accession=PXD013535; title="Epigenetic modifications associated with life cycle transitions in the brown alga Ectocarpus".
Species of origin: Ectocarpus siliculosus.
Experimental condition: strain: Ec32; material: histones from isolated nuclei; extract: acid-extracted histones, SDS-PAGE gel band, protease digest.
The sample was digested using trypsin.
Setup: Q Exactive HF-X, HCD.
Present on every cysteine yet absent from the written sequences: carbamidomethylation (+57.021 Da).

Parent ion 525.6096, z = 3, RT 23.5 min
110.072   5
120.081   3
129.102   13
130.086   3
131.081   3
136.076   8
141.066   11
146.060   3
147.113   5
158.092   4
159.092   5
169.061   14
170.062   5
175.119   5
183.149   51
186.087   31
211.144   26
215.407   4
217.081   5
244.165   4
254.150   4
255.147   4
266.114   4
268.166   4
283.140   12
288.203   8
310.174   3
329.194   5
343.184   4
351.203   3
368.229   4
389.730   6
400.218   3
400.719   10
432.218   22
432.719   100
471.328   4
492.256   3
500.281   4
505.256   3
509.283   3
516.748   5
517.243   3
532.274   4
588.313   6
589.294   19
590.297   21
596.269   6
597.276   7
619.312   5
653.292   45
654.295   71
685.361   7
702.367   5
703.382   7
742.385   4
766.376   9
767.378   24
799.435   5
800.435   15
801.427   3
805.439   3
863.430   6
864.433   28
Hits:
#1 NHRAPGSIGPGTTPGR	high, 90%
Modifications: none
Formula: C65H107N25O21
Calculated mass: 1573.8073 Da
Precursor error: -0.2 ppm
Explained intensity: 6%
Bonds covered: 5 of 15
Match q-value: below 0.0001
Protein match: Large ribosomal subunit protein uL3c (rpl3, D1J752)
Residues: 139-154
Stretches of unproven order: N1-I8, G11-T13, P14-G15
Fragment ions:
110.072	immonium H
158.092	y1-NH3
175.119	y1
329.194	y3
343.184	y7(2+)
588.313	y6
685.361	y7
742.385	y8
Probably mixed in: ANPLGGSSM[Oxidation]AK (2+), giving y1 147.113, b2 186.087, b3 283.140, y6 596.269, y7 653.292, y8 766.376, y9 863.430